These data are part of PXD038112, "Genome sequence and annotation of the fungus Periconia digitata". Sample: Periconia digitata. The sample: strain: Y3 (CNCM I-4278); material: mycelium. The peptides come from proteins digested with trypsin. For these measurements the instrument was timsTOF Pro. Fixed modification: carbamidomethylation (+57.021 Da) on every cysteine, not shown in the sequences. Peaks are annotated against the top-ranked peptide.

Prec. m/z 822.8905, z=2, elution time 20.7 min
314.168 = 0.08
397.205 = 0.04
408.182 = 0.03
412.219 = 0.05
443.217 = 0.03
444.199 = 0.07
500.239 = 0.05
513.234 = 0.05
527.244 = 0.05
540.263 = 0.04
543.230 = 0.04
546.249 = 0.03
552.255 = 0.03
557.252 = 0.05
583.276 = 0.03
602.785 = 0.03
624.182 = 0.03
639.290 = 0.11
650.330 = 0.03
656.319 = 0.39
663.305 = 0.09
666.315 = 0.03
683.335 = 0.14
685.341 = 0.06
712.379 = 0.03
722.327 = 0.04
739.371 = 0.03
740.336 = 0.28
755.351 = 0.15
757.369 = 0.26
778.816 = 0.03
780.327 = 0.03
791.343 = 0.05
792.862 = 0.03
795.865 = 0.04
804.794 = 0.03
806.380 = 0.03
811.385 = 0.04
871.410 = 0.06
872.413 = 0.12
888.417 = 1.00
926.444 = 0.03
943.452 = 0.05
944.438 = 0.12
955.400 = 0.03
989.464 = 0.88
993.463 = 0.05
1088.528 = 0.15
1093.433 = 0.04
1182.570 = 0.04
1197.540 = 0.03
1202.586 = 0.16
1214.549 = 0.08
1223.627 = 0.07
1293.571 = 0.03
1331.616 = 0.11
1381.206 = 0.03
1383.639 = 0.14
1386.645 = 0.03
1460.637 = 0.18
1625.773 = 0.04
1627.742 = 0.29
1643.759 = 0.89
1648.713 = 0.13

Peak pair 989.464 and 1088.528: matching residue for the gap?
The match is valine (V): gap 99.064, residue mass 99.068.

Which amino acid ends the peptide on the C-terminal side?
Lysine (K).

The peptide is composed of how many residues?
A total of 14 residues.

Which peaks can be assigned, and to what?
663.305,y(5)
888.417,y(7)
989.464,y(8)
1088.528,y(9)
1202.586,y(10)
1331.616,y(11)
666.315,y(11) 2+
1460.637,y(12)
314.168,b(3)
443.217,b(4)
557.252,b(5)
656.319,b(6)
757.369,b(7)
1223.627,b(11)
1383.639,b(12)
722.327,y(12)-NH3 2+
639.290,b(6)-NH3
739.371,b(7)-H2O
740.336,b(7)-NH3
412.219,internal NVTP

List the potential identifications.
AIEENVTPQQLCDK (prob. 99%)

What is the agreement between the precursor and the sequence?
With a calculated m/z of 822.8985, the error comes to -9.7 ppm.

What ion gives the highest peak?
The peak at m/z 888.417 comes from y(7), that is, the last 7 residues (PQQLCDK), charge 1+.

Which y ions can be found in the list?
y5, y7, y8, y9, y10, y11 and y12.